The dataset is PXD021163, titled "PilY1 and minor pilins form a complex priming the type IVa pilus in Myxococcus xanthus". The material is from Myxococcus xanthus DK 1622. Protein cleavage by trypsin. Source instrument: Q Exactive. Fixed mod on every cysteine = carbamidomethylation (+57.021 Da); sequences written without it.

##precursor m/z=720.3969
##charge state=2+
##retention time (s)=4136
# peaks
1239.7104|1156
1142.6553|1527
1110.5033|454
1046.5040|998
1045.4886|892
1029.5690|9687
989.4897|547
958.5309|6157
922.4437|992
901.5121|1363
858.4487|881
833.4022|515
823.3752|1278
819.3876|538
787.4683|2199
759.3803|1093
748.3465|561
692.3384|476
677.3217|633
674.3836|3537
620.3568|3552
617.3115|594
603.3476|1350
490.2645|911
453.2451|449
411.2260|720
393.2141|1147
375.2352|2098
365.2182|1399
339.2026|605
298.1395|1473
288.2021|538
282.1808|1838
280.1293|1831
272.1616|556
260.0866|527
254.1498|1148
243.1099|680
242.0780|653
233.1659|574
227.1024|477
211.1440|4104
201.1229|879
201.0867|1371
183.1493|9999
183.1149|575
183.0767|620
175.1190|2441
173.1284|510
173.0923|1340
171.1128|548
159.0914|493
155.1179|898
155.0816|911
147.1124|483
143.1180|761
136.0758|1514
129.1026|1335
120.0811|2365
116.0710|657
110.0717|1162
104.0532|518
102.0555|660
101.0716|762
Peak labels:
  175.1190 y1
  288.2021 y2
  375.2352 y3
  490.2645 y4
  603.3476 y5
  674.3836 y6
  787.4683 y7
  901.5121 y8
  958.5309 y9
  1029.5690 y10
  1142.6553 y11
  1239.7104 y12
  620.3568 y12^2+
  201.0867 b2
  298.1395 b3
  411.2260 b4
  183.0767 b2-18
  280.1293 b3-18
  393.2141 b4-18
  102.0555 a1
  173.0923 a2
  173.1284 SL-28 internal
  183.1149 SL-18 internal
  183.1493 PI-28 internal
  201.1229 SL internal
  211.1440 PI internal
  243.1099 AGN internal
  282.1808 API internal
  339.2026 PIAG internal
  453.2451 PIAGN internal
Best candidate: EAPIAGNLALDSLR (confidence 0.99)
Mods: none
Chemical formula: C62H106N18O21
Error: +0.9 ppm
Matched intensity: 70%
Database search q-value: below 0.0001
Species: Myxococcus xanthus
Precursor neutral mass: 1438.779 Da
Order not shown by the fragments: E1-A2